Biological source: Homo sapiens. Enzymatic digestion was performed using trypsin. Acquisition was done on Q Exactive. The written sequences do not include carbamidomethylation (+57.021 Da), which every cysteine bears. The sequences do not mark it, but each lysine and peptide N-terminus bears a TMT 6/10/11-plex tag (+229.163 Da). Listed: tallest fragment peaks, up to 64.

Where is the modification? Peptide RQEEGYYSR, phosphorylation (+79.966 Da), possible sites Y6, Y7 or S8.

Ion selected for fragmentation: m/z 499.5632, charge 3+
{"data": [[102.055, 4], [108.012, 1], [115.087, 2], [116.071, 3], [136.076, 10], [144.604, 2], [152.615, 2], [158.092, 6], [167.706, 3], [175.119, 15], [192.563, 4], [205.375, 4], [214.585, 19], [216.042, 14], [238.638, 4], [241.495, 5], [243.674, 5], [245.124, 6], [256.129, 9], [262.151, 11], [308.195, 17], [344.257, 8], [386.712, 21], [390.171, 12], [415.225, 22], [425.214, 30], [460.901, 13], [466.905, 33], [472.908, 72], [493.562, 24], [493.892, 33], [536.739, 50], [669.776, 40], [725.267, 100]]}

Putting the modification on Y6 matches y3 at 425.214 and b6++ at 536.739; putting it on Y7 does not. Y6 accounts for y2 at 262.151, y3 at 425.214 and b6++ at 536.739, which S8 cannot do. Site = Y6; peptide = RQEEGY(+79.97)YSR.

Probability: 95%
Ion assignments: 102.055 imm E | 136.076 imm Y | 158.092 y1-NH3 | 175.119 y1 | 216.042 imm Y(ph) | 245.124 y2-NH3 | 262.151 y2 | 386.712 b4++ | 415.225 b5++ | 425.214 y3 | 466.905 precursor-H3PO4+++ | 493.562 precursor-H2O+++ | 493.892 precursor-NH3+++ | 536.739 b6++ | 725.267 y5